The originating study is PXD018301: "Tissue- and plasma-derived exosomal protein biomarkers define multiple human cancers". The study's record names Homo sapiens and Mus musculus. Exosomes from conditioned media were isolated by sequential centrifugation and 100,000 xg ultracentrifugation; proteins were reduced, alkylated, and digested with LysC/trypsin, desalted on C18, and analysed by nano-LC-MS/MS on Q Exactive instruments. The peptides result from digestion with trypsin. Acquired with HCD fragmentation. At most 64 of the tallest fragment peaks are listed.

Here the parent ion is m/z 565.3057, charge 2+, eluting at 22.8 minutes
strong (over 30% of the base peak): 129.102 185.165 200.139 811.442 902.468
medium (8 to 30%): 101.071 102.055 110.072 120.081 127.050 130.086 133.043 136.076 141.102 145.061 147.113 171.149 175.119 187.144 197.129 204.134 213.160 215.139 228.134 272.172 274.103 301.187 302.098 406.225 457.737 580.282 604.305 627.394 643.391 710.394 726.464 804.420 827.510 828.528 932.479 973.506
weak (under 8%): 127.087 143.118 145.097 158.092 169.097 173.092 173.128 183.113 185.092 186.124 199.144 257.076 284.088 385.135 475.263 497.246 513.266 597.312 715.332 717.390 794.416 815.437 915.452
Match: (cam)-VASGDLQVQR
Match confidence: favoured
Other possibilities: none close
Precursor neutral mass: 1128.597 Da
Ion assignments: a1 at 129.102; y8 at 902.468; a2 at 200.139; y1 at 175.119; immonium Q at 101.071; y9 at 973.506; b2 at 228.134; y5 at 643.391; y7 at 815.437; y1-NH3 at 158.092